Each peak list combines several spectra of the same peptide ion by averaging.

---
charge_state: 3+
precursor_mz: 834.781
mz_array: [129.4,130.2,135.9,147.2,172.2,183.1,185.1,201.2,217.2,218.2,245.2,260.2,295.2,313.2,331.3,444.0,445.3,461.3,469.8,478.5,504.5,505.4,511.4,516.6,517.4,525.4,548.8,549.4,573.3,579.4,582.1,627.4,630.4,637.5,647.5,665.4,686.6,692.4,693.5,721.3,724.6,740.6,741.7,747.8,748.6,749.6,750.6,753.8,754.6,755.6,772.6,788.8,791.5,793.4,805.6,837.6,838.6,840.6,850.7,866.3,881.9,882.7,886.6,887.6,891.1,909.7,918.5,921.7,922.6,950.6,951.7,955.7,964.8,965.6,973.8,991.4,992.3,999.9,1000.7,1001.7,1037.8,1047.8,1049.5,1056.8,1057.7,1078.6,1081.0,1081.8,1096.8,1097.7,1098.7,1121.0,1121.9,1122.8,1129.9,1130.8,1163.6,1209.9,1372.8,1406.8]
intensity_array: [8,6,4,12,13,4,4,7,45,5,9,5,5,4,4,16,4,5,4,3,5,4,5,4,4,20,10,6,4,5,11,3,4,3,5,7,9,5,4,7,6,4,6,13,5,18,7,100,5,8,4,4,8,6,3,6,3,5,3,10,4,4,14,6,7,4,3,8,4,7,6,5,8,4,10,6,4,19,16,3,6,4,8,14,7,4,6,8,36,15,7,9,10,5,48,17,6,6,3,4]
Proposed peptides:
1. MLPSQSQHQQQLPLHGLTFAIK, 0.99
PTMs: none; Molecular formula: C112H180N32O31S; Share of listed intensity explained: 47%; Cleavages seen: 14 of 21
Fragment assignments: 130.2 [y1-NH3], 147.2 [y1], 217.2 [a2], 245.2 [b2], 260.2 [y2], 331.3 [y3], 444.0 [y8²⁺], 478.5 [y4], 548.8 [y10²⁺], 579.4 [y5], 647.5 [b11²⁺], 749.6 [y7], 750.6 [y7 M+1], 753.8 [y20³⁺], 772.6 [b7], 791.5 [y21³⁺], 866.3 [y15²⁺], 886.6 [y8], 887.6 [y8 M+1], 973.8 [y17²⁺], 1037.8 [y18²⁺], 1096.8 [y10], 1097.7 [y10 M+1], 1129.9 [y20²⁺], 1209.9 [y11], 1406.8 [b12]

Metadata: The material is from Zea mays. MS2 fragmentation method: HCD. Fragment m/z values are accurate only to about 0.5.